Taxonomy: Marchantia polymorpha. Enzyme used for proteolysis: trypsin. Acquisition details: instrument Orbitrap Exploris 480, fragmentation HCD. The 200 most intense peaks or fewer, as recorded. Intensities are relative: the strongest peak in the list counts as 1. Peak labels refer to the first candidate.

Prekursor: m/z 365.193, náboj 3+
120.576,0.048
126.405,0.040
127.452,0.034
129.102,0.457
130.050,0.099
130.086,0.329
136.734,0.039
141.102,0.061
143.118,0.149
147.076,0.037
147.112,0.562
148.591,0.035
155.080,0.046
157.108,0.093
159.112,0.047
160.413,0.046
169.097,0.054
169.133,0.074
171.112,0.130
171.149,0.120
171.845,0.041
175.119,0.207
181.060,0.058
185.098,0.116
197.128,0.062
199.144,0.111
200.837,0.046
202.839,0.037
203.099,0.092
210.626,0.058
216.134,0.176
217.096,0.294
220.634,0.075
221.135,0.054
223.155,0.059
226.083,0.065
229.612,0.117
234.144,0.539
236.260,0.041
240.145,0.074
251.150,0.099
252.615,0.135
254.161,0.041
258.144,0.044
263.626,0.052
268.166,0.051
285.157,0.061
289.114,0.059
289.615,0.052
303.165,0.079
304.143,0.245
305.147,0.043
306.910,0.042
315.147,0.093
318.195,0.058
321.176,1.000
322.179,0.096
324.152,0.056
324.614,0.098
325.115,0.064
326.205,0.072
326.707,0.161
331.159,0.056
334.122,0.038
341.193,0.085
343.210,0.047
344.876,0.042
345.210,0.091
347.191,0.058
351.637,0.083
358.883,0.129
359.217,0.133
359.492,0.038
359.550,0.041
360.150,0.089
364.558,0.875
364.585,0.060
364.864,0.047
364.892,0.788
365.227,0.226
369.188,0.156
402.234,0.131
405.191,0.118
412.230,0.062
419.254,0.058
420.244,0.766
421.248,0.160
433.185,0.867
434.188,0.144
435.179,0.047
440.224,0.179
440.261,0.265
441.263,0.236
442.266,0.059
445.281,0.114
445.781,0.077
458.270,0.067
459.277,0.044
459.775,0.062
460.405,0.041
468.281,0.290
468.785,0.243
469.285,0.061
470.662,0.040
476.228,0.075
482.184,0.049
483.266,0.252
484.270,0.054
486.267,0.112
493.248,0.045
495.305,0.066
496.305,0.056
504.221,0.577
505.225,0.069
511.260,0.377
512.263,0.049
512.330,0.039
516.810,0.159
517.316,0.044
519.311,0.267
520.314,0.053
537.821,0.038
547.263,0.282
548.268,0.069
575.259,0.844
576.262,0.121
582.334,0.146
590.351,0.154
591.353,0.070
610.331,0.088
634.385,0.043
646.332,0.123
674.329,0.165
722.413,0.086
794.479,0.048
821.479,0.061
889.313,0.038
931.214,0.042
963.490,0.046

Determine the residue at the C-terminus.
K (lysine).

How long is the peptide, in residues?
A total of 10 residues.

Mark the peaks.
129.102 -> y1-H2O, 130.086 -> y1-NH3, 143.118 -> AV-CO internal, 147.112 -> y1, 171.112 -> AV internal, 171.149 -> VV-CO internal, 199.144 -> VV internal, 210.626 -> y4++, 216.134 -> y2-H2O, 217.096 -> b3++, 221.135 -> y7+++, 234.144 -> y2, 240.145 -> b2-CH4SO, 252.615 -> b4++, 303.165 -> y3-H2O, 304.143 -> b2, 305.147 -> b2 isotope, 321.176 -> y3, 322.179 -> y3 isotope, 369.188 -> b3-CH4SO, 402.234 -> y4-H2O, 405.191 -> a3, 420.244 -> y4, 421.248 -> y4 isotope, 433.185 -> b3, 434.188 -> b3 isotope, 440.224 -> b4-CH4SO, 476.228 -> a4, 504.221 -> b4, 505.225 -> b4 isotope, 511.260 -> b5-CH4SO, 512.263 -> b5-CH4SO isotope, 519.311 -> y5, 520.314 -> y5 isotope, 547.263 -> a5, 548.268 -> a5 isotope, 575.259 -> b5, 576.262 -> b5 isotope, 590.351 -> y6, 591.353 -> y6 isotope, 610.331 -> b6-CH4SO, 646.332 -> a6, 674.329 -> b6

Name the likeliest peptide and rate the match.
RM(ox)EAAVVSSK, probability 99%